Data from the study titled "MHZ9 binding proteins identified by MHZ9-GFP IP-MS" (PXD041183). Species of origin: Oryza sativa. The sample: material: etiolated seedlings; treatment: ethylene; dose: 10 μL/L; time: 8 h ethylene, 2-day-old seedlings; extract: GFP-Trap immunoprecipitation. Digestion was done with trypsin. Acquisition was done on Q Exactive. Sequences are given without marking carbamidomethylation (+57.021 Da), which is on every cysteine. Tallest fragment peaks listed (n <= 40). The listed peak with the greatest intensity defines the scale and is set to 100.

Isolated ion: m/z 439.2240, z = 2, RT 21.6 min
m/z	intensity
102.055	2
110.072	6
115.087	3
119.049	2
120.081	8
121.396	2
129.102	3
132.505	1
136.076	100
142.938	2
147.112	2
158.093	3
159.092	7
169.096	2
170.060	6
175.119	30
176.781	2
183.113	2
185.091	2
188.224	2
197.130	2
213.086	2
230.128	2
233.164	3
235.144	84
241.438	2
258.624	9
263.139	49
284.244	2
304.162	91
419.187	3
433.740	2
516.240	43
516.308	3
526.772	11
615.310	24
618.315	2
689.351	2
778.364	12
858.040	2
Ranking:
1. VYVPDER, 0.99
Mods: none
Molecular formula: C39H60N10O13
Calculated mass: 876.4341 Da
Error: -0.8 ppm
Explained intensity: 83%
Cleavages seen: 5 of 6
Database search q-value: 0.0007
Protein's organism: Oryza sativa
Order taken from the database: V1-Y2
Ions assigned:
102.055	2	imm E
110.072	6	unassigned
115.087	3	unassigned
119.049	2	unassigned
120.081	8	unassigned
121.396	2	unassigned
129.102	3	unassigned
132.505	1	unassigned
136.076	100	imm Y
142.938	2	unassigned
147.112	2	unassigned
158.093	3	y1-NH3
159.092	7	unassigned
169.096	2	unassigned
170.060	6	unassigned
175.119	30	y1
176.781	2	unassigned
183.113	2	unassigned
185.091	2	int. PD-CO
188.224	2	unassigned
197.130	2	int. VP
213.086	2	int. PD
230.128	2	unassigned
233.164	3	unassigned
235.144	84	a2
241.438	2	unassigned
258.624	9	y4++
263.139	49	b2
284.244	2	unassigned
304.162	91	y2
419.187	3	y3
433.740	2	unassigned
516.240	43	y4
516.308	3	unassigned
526.772	11	unassigned
615.310	24	y5
618.315	2	unassigned
689.351	2	unassigned
778.364	12	unassigned
858.040	2	unassigned